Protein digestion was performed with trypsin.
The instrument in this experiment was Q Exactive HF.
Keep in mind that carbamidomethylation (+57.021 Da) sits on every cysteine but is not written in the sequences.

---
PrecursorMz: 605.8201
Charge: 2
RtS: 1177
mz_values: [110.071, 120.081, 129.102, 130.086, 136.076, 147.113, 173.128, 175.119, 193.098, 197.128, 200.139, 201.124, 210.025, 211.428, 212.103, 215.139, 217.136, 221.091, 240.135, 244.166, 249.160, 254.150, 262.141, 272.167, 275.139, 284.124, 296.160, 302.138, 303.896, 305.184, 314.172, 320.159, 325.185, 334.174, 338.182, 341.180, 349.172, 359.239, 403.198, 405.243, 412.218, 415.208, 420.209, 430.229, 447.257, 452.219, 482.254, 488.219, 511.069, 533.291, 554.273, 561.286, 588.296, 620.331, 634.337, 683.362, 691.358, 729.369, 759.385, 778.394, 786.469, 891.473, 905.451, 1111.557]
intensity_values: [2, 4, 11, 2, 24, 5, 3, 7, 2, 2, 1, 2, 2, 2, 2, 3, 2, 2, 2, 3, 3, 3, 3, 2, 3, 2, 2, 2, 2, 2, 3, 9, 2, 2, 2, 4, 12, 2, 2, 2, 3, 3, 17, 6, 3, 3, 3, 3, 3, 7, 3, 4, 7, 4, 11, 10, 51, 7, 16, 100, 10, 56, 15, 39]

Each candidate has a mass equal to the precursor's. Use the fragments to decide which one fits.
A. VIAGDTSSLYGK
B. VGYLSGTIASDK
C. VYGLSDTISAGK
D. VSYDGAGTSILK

Which one? B, VGYLSGTIASDK. Totals of matched b and y ions: 2 for A, 11 for B, 6 for C and 2 for D.

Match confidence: 0.99
Assigned peaks: 778.39 (y8); 891.47 (y9); 691.36 (y7); 1111.56 (y11); 136.08 (immonium Y); 420.21 (y4); 349.17 (y3); 129.10 (a2); 634.34 (y6); 320.16 (b3); 533.29 (y5); 147.11 (y1); 215.14 (TI internal); 173.13 (LS-CO internal); 262.14 (y2); 130.09 (y1-NH3); 197.13 (TI-H2O internal); 201.12 (LS internal); 334.17 (GYL internal); 193.10 (GY-CO internal); 221.09 (GY internal)